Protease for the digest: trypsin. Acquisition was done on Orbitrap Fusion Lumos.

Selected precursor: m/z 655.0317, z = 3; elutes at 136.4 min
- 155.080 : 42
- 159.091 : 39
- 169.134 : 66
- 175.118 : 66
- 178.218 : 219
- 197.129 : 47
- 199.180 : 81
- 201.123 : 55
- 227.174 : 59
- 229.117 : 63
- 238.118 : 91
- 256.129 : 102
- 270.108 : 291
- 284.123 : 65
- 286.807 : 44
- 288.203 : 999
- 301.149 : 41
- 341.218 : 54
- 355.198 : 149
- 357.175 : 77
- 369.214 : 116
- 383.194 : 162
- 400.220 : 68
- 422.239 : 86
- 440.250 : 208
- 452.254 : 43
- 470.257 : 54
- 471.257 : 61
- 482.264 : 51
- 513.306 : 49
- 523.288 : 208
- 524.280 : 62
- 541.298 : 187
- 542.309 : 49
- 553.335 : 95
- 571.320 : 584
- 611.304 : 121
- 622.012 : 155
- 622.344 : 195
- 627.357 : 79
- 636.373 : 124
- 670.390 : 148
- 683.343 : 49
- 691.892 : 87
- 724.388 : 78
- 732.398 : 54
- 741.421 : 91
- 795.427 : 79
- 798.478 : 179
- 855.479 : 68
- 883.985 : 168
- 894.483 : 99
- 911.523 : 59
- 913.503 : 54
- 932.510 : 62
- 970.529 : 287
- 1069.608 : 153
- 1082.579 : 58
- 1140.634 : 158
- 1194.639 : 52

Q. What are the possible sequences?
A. {"VPGDIVEIAVGDKVPADIR": "99%"}

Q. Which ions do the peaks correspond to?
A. 155.080 PG internal, 169.134 a2, 175.118 y1, 197.129 b2, 201.123 DI-28 internal, 229.117 DI internal, 270.108 PGD internal, 284.123 PAD internal, 288.203 y2, 301.149 GDK internal, 341.218 IAVG internal, 383.194 PGDI internal, 400.220 VGDK internal, 440.250 DKVP internal, 482.264 b5, 571.320 y5, 611.304 PGDIVE internal, 622.012 y18^3+, 622.344 y18^3+ isotope, 627.357 y12^2+, 670.390 y6, 691.892 y13^2+, 741.421 y14^2+, 798.478 y7, 855.479 y16^2+, 883.985 y17^2+, 894.483 b9, 913.503 y8, 932.510 y18^2+, 970.529 y9, 1069.608 y10, 1140.634 y11